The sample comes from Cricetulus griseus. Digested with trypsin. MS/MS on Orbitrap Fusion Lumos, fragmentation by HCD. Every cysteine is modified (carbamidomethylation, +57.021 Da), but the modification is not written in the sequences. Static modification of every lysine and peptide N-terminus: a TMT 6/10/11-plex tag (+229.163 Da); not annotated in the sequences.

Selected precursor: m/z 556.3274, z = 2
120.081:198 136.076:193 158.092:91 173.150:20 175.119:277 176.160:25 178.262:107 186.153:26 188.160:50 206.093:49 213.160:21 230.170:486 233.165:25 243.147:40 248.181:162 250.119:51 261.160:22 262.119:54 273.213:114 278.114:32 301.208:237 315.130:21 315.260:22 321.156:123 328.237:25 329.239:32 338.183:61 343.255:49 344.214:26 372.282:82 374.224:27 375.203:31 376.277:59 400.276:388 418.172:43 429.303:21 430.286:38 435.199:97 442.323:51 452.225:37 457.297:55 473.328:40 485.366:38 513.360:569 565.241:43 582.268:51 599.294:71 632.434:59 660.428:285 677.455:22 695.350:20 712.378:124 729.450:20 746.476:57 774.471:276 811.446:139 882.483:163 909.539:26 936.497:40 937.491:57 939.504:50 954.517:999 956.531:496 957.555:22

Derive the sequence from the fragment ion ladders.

A neutral mass of 1110.640 Da follows from the precursor at m/z 556.3274 with charge 2+.

y series, reading in from the C-terminus, initial value water plus a proton (19.018):
y1 175.119: +156.101 = R
y2 338.183: +163.064 = Y
y3 452.225: +114.042 = N
y4 599.294: +147.069 = F
y5 712.378: +113.084 = L/I
y6 811.446: +99.068 = V
End of the y ladder to MH+: 300.20 = A with the terminal +229.16

The b series is read from the N-terminus and starts from a proton (1.007):
b1 301.208: +300.201 = A with the terminal +229.16
b2 400.276: +99.068 = V
b3 513.360: +113.084 = L/I
b4 660.428: +147.068 = F
b5 774.471: +114.043 = N
(MH+ - H2O) less the final b ion: 319.17 = a gap (could be R + Y, in either order)

Sequence matched: AVLFNYR (theoretical mass 1110.639 Da). Note that the steps do not separate L from I.

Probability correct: 0.99
Identified fragments:
ion	m/z
y1 +R	175.119
y2 +Y	338.183
y3 +N	452.225
y4 +F	599.294
y5 +L	712.378
y6 +V	811.446
b1 +A	301.208
b2 +V	400.276
b3 +L	513.360
b4 +F	660.428
b5 +N	774.471
y1-NH3	158.092
y2-NH3	321.156
y3-NH3	435.199
y4-NH3	582.268
y5-NH3	695.350
a1	273.213
a2	372.282
a3	485.366
a4	632.434
a5	746.476
int VL	213.160
int LF-CO	233.165
int NY-CO	250.119
int LF	261.160
int FN	262.119
int NY	278.114
int LFN	375.203
F immonium	120.081
Y immonium	136.076
intact tag	230.170